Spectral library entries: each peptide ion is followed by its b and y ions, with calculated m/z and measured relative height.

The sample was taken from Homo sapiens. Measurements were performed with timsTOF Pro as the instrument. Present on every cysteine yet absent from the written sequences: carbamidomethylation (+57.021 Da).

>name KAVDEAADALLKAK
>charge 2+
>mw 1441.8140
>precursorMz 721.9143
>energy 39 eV
   mass/charge           Int.            ion
       200.139             19             b2
       299.208             15             b3
       414.235             12             b4
       543.277              5             b5
       614.314             23             b6
       800.378             13             b8
       829.514            100             y8
      1225.679             12            b12
      1296.716              1            b13
$$$$

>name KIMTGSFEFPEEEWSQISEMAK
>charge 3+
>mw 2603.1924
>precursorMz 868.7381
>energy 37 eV
   mass/charge           Int.            ion
       349.190             46             y3
       478.233             83             y4
       540.263             46          y9 2+
       565.265            100             y5
       618.328             58             b6
       678.349             74             y6
       698.826             67         b12 2+
       765.396             50             b7
       782.353             81         y13 2+
       806.408             67             y7
       893.440             27             y8
       894.439             98             b8
       963.933             49         b16 2+
      1041.507             40             b9
      1079.519              8             y9
      1208.562             36            y10
$$$$

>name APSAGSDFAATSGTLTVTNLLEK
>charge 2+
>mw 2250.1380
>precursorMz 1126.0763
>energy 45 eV
   mass/charge           Int.            ion
       327.166             33             b4
       586.247            100             b7
       717.414             41             y6
       804.352             59             b9
       816.483             67             y7
       917.530             39             y8
      1063.469             13            b12
      1221.538             17            b14
      1376.763             35            y13
$$$$

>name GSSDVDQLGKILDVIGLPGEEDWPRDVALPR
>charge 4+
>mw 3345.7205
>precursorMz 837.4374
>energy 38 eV
   mass/charge           Int.            ion
       272.172             78             y2
       555.314             89          y9 2+
       555.361             44             y5
       561.215             42             b6
       607.325             40         b12 2+
       664.838             76         b13 2+
       714.372             73         b14 2+
       741.870             60         y12 2+
       799.425             66         b16 2+
       818.908             81         y14 2+
       855.967             51         b17 2+
       859.379             55             b9
       875.450             69         y15 2+
       903.960            100         y16 2+
       904.494             52         b18 2+
       923.542             66             y8
       960.502             39         y17 2+
      1067.550             55         y19 2+
      1427.738             34            b14
$$$$

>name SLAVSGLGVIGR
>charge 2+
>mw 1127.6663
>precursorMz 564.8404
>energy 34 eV
   mass/charge           Int.            ion
       232.140             52             y2
       272.160             64             b3
       345.224             60             y3
       501.314             48             y5
       614.398             42             y6
       671.420            100             y7
       758.452             92             y8
       857.520             70             y9
       928.557             86            y10
$$$$